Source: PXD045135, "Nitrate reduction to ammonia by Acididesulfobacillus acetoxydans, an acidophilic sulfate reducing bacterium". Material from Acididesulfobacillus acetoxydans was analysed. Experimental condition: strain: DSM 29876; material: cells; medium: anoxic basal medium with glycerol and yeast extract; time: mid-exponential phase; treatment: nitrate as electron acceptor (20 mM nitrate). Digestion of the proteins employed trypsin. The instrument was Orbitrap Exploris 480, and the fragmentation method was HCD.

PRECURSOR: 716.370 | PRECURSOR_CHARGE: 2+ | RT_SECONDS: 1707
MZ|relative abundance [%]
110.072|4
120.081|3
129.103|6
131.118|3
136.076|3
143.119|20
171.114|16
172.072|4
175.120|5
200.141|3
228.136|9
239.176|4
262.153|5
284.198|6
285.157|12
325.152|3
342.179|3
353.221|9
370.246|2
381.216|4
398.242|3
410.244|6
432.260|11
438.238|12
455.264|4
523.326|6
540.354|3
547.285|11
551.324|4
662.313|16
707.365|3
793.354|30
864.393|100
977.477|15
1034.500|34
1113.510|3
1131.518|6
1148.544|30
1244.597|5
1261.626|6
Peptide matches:
  GILNGIAMDDAVSR: very strong, 99%
Chemical formula: C59H102N18O21S
Monoisotopic mass: 1430.7188 Da
Share of listed intensity explained: 87%
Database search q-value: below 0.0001
Taxon: Acididesulfobacillus acetoxydans
Neutral mass: 1430.725 Da
Order not fixed by the main ion series: G1-I2, A11-V12
Explained peaks:
a2	143.119
b2	171.114
int(NG)	172.072
y1	175.120
int(LN-CO)	200.141
int(LN)	228.136
y2	262.153
b3	284.198
int(LNG)	285.157
a4	370.246
b4-NH3	381.216
b4	398.242
y4	432.260
b5-NH3	438.238
b5	455.264
y5	547.285
b6-NH3	551.324
y6	662.313
p-H2O²⁺	707.365
y7	793.354
y8	864.393
y9	977.477
y10	1034.500
y11-NH3	1131.518
y11	1148.544
y12-NH3	1244.597
y12	1261.626